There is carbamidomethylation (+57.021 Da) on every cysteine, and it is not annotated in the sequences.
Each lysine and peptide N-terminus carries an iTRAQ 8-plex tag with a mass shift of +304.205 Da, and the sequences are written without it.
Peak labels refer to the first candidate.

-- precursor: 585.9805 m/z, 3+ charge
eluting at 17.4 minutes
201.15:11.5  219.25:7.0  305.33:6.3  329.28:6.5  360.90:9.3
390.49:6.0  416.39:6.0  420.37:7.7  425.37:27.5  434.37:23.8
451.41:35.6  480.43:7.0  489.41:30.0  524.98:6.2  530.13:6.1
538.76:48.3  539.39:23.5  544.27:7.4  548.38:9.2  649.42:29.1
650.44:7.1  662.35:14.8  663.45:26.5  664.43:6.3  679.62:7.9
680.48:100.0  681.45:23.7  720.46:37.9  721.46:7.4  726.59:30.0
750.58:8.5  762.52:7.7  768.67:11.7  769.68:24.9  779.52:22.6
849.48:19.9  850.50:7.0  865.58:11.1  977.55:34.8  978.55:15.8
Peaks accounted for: y_1 +K (451.41) | y_3 +DN (680.48) | y_4 +V (779.52) | y_4^2+ (390.49) | b_1 +E (434.37) | b_4 +SGA (649.42) | b_5 +A (720.46) | b_5^2+ (360.90) | b_6 +E (849.48) | b_6^2+ (425.37) | b_7 +Q (977.55) | b_7^2+ (489.41) | b_8^2+ +V (538.76) | y_2-NH3 (548.38) | y_3-NH3 (663.45) | y_4-NH3 (762.52) | b_6-H2O^2+ (416.39) | b_7-H2O^2+ (480.43) | b_4 M+1 (650.44) | y_3-NH3 M+1 (664.43) | y_3 M+1 (681.45) | b_5 M+1 (721.46) | b_6 M+1 (850.50) | b_7 M+1 (978.55)
Rank 1: ESGAAEQVDNK
Estimated confidence: 99%
Modified residues: only the fixed ones
Molecular formula: C59[13C]14H122N20[15N]2O27
Calculated monoisotopic mass: 1754.9260 Da
Precursor error: -3.6 ppm
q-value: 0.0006

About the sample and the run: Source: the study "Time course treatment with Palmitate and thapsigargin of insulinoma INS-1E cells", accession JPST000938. This one is from Rattus rattus. Recorded for this sample: material: INS-1E insulinoma cells; strain: INS-1E. Proteolysis: trypsin. Acquired on LTQ Orbitrap Velos with CID. Fragment tolerance: 0.5 m/z.